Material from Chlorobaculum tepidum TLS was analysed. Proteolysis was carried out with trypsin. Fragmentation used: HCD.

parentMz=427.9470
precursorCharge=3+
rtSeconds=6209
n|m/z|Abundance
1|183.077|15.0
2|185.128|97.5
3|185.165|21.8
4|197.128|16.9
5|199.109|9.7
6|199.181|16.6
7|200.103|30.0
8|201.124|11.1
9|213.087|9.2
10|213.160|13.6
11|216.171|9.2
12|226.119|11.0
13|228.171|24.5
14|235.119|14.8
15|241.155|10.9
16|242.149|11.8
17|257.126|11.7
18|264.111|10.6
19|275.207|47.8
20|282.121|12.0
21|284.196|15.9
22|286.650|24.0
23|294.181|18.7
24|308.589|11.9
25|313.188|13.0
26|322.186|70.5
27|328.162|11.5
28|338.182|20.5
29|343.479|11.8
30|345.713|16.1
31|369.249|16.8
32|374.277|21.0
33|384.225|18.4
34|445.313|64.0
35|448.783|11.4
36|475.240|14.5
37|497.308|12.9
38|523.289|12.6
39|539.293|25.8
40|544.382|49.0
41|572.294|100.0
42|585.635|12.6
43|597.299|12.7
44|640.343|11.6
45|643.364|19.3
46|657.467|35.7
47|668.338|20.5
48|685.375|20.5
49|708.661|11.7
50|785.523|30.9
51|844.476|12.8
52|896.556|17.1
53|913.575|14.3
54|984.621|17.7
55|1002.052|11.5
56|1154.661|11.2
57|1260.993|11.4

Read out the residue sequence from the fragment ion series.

From precursor m/z 427.9470 and charge 3+, the neutral mass comes to 1280.819 Da.

The y ions, taken from the C-terminus, build up from water plus a proton (19.018):
y2 275.207: +256.189 = a gap consistent with K + K
y3 374.277: +99.070 = V
y4 445.313: +71.036 = A
y5 544.382: +99.069 = V
y6 657.467: +113.085 = L/I
y7 785.523: +128.056 = Q
y8 913.575: +128.052 = Q
y9 984.621: +71.046 = A
Going from the last y ion to the whole peptide (MH+): 297.21 = a gap of unknown composition

The b series goes from the N-terminus, and its starting value is a proton (1.007):
b2 185.128: +184.121 = a gap (could be A + L/I, in either order)
b4 369.249: +184.121 = a gap (could be A + L/I, in either order)
b5 497.308: +128.059 = Q

From b 185.128, y 984.621 and the neutral mass: 113.08 = L/I

Partial sequence: [184.121]LAQQLVAV[256.189]. Each L may be isoleucine.

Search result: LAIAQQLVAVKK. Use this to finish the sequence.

The gap of 184.121 is LA, calculated 184.121.
The gap of 256.189 is KK, calculated 256.190.
The whole peptide comes to 1280.818 Da, against 1280.819 measured.

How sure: 0.99
Peak annotations: y2 (275.21), y3 (374.28), y4 (445.31), y5 (544.38), y6 (657.47), y7 (785.52), y8 (913.58), y9 (984.62), b2 (185.13), b4 (369.25), b5 (497.31), y8-17 (896.56), y8-17^2 (448.78), LVA internal (284.20), IAQ internal (313.19), AQQ internal (328.16), AIAQ internal (384.23)